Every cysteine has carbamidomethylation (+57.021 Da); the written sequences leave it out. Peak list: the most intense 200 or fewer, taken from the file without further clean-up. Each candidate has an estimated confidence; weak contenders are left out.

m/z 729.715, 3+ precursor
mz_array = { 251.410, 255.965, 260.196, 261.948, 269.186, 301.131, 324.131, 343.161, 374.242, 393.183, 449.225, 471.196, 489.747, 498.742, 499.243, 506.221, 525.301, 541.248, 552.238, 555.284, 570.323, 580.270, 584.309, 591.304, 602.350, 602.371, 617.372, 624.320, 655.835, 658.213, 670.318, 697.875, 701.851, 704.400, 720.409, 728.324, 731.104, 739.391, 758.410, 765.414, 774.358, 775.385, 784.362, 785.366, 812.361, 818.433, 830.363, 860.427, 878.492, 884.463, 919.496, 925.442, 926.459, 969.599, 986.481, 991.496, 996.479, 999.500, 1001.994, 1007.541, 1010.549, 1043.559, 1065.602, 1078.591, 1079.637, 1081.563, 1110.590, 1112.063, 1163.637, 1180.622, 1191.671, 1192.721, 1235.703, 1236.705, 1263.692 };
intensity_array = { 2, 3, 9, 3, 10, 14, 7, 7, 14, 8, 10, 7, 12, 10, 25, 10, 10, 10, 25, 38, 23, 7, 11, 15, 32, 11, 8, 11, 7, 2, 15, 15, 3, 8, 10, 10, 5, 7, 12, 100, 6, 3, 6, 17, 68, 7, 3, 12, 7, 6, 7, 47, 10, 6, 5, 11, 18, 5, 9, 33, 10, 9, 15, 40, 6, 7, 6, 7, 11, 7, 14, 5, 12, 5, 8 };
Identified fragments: 260.196 (y_2) | 374.242 (y_3) | 602.350 (y_5) | 765.414 (y_6) | 878.492 (y_7) | 1007.541 (y_8) | 1078.591 (y_9) | 1191.671 (y_10) | 552.238 (b_5) | 812.361 (b_7) | 925.442 (b_8) | 996.479 (b_9) | 498.742 (b_9(2+)) | 555.284 (b_10(2+)) | 1180.622 (b_11) | 489.747 (b_9-H2O(2+)) | 784.362 (a_7) | 343.161 (int(DIN))
Likeliest peptide: DHEVAPYIALAEIYDINLK (0.70); alternatively DHEVAPYIALAEIYDINIK (0.25)

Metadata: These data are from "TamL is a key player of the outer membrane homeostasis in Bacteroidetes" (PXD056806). Derived from Flavobacterium johnsoniae. Experimental condition: medium: CYE medium. For digestion, trypsin was used. Instrument for these spectra: timsTOF Pro.